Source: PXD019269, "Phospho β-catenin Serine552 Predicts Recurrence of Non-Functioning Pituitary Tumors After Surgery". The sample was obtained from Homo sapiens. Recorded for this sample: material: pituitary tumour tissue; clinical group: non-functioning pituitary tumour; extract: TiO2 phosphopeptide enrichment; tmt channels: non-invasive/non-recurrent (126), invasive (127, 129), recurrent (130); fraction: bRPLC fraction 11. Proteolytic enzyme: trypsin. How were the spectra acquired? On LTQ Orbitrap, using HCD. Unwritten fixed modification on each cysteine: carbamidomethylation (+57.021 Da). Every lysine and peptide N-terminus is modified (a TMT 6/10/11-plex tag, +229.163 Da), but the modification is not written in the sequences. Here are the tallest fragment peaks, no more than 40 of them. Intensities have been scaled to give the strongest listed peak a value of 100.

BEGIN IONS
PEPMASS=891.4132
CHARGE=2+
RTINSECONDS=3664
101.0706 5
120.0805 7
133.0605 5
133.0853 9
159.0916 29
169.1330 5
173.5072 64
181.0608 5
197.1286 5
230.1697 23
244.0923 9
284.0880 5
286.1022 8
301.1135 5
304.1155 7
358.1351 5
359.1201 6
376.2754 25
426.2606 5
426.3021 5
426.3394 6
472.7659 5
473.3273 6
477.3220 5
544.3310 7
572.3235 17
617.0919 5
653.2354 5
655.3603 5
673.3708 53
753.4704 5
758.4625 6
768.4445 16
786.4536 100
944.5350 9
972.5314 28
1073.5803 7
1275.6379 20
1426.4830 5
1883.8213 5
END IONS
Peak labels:
immonium Q 101.0706
immonium W 159.0916
cleaved tag 230.1697
internal-TSD-H2O 286.1022
internal-QGD 301.1135
internal-TSD 304.1155
y4-H2O 358.1351
y4-NH3 359.1201
a3 544.3310
b3 572.3235
b4-H2O 655.3603
b4 673.3708
a5 758.4625
b5-H2O 768.4445
b5 786.4536
a6 944.5350
b6 972.5314
b7 1073.5803
b9 1275.6379
Suggested sequence: DNLTLWTSDMQGDG, high
Modifications: only the fixed ones
Elemental formula: C72[13C]4H117N18[15N]O28S
Intensity explained: 65%
From protein: 14-3-3 protein epsilon (YWHAE, P62258)
Protein's organism: Homo sapiens
Neutral mass: 1780.812 Da
Specificity: one end was not made by the enzyme
Stretches of unproven order: D1-L3, S8-D9, M10-G14